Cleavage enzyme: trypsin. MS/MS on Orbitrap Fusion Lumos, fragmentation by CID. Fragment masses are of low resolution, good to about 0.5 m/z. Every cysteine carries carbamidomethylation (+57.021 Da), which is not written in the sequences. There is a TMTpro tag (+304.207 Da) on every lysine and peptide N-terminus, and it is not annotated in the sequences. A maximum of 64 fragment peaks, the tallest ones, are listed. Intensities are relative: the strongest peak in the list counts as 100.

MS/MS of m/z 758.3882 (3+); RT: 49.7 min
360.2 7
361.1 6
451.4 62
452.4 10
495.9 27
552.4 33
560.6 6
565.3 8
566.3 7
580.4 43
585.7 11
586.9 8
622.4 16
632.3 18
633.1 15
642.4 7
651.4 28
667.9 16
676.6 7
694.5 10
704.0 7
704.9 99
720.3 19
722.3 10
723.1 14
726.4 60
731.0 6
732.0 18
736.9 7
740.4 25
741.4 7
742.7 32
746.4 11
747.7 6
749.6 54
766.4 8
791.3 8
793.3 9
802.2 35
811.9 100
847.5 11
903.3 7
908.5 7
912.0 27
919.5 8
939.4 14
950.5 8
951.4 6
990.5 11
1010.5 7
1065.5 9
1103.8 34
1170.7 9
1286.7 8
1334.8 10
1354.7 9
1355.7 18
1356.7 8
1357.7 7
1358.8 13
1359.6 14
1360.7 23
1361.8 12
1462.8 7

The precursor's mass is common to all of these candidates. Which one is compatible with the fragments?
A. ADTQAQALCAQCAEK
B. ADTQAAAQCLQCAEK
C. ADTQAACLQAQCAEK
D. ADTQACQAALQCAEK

Option: A; peptide: ADTQAQALCAQCAEK. b and y ion matches: 18 for A, 10 for B, 11 for C and 11 for D.

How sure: very strong
Peaks accounted for:
451.4,y1
452.4,y1 13C
495.9,b7(2+)
552.4,b8(2+)
580.4,y2
585.7,y7(2+)
632.3,b9(2+)
642.4,y8(2+)
651.4,y3
667.9,b10(2+)
720.3,b4
723.1,b11-18(2+)
732.0,b11(2+)
791.3,b5
811.9,b12(2+)
847.5,b13(2+)
912.0,b14(2+)
919.5,b6
939.4,y5
990.5,b7
1010.5,y6
1103.8,b8
1170.7,y7
1334.8,b10
1354.7,y9
1462.8,b11